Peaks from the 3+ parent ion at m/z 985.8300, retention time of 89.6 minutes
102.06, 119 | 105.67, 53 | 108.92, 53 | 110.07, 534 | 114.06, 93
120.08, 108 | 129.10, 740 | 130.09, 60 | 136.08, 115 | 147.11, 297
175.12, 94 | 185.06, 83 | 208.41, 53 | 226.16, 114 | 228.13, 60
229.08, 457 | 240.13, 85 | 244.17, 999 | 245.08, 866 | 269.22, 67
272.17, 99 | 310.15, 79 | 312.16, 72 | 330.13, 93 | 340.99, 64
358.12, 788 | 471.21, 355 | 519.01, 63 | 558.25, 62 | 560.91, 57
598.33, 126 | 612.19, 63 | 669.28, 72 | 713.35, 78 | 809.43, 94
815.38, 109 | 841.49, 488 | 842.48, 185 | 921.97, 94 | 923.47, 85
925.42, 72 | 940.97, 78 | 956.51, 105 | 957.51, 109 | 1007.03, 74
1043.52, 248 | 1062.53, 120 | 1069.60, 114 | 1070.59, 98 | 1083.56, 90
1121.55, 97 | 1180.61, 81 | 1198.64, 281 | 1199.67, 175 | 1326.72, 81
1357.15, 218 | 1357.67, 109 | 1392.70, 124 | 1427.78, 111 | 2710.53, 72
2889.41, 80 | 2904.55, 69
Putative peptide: (ac)-ADELSEKQVYDAHTKEIDLVNRDPK
Certainty: almost certain, 99%
Elemental formula: C127H203N35O46
Monoisotopic mass: 2954.4621 Da
Precursor error: +2.0 ppm
Intensity explained: 71%
Backbone bonds with an ion: 15 of 24
Source protein: Caveolin-1 (CAV1, Q03135)
Measured neutral mass: 2954.468 Da
Fragment ions: 102.06 = immonium E, 110.07 = immonium H, 114.06 = b1, 129.10 = y1-H2O, 130.09 = y1-NH3, 136.08 = immonium Y, 147.11 = y1, 226.16 = y2-H2O, 228.13 = QV internal, 229.08 = b2, 244.17 = y2, 245.08 = DE internal, 310.15 = AHT internal, 330.13 = a3, 358.12 = b3, 471.21 = b4, 669.28 = b6-H2O, 809.43 = y14-H2O++, 815.38 = b7, 841.49 = y7, 925.42 = b8-H2O, 956.51 = y8, 957.51 = y16++, 1007.03 = y17++, 1062.53 = y18-NH3++, 1069.60 = y9, 1180.61 = y10-H2O, 1198.64 = y10, 1326.72 = y11, 1427.78 = y12

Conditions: Species: Homo sapiens. Fragmentation mode: HCD.